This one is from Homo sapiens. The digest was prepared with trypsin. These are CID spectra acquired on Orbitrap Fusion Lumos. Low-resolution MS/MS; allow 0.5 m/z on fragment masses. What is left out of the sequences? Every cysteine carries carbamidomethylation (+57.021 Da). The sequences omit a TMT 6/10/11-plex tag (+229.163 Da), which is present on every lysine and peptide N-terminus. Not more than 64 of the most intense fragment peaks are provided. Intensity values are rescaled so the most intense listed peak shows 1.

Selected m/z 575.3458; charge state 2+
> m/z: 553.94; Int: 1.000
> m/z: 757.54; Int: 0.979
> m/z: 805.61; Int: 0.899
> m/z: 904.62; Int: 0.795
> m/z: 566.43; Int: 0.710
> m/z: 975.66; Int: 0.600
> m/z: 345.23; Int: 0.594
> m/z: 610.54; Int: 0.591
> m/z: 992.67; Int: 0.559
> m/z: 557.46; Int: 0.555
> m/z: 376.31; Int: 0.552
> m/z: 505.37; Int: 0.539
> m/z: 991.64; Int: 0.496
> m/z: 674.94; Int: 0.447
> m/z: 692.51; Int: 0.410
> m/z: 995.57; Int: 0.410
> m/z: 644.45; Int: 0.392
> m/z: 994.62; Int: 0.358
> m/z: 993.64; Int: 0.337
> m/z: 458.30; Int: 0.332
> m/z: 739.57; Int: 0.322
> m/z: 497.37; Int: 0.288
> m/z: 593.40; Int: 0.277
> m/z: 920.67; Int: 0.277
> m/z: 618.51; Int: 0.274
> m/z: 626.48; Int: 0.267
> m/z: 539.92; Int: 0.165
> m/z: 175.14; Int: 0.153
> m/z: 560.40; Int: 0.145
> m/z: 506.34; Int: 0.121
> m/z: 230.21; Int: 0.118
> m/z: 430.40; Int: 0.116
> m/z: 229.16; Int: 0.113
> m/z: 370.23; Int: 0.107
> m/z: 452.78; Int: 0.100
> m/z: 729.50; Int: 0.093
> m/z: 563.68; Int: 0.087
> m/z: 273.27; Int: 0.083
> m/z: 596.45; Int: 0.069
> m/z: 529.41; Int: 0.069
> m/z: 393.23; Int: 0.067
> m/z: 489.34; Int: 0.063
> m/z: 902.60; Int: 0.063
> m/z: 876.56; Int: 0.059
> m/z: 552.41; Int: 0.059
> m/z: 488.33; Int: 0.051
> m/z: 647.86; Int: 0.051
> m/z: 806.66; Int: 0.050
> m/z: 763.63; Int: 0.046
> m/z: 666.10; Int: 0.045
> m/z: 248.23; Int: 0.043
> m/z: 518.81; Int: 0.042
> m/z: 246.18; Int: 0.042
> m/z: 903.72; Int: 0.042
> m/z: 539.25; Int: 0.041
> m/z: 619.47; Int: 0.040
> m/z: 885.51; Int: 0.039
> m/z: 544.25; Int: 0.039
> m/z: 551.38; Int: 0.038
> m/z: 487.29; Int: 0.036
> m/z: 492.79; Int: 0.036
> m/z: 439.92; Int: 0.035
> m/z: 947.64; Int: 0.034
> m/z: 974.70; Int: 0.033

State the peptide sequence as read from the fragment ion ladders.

The precursor ion (m/z 575.3458, charge 2+) has a neutral mass of 1148.677 Da.

Reading the y ions from the C-terminus, with water plus a proton (19.018) as the start:
y1 175.14: +156.12 = R
y2 246.18: +71.04 = A
y3 393.23: +147.05 = F
y4 506.34: +113.11 = L/I
y5 593.40: +87.06 = S
y6 692.51: +99.11 = V
y7 805.61: +113.10 = L/I
Remainder from the last y ion to MH+: 344.07 = D with the terminal +229.16

Series: b; read from: N-terminus; start: a proton (1.007):
b1 345.23: +344.22 = D with the terminal +229.16
b2 458.30: +113.07 = L/I
b3 557.46: +99.16 = V
b4 644.45: +86.99 = S
b5 757.54: +113.09 = L/I
b6 904.62: +147.08 = F
b7 975.66: +71.04 = A
How far from the last b ion to MH+ minus water? 156.01 = R

matched_peptide = DLVSLFAR; calculated_mass = 1148.676 Da. Note that the steps do not separate L from I.

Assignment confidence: near certain
Explained peaks: 175.14 y1; 246.18 y2; 393.23 y3; 506.34 y4; 593.40 y5; 692.51 y6; 805.61 y7; 345.23 b1; 458.30 b2; 557.46 b3; 644.45 b4; 757.54 b5; 904.62 b6; 975.66 b7; 229.16 y2-NH3; 488.33 y4-H2O; 489.34 y4-NH3; 626.48 b4-H2O; 739.57 b5-H2O; 430.40 a2; 529.41 a3; 729.50 a5; 947.64 a7; 566.43 parent-H2O++; 806.66 y7 iso1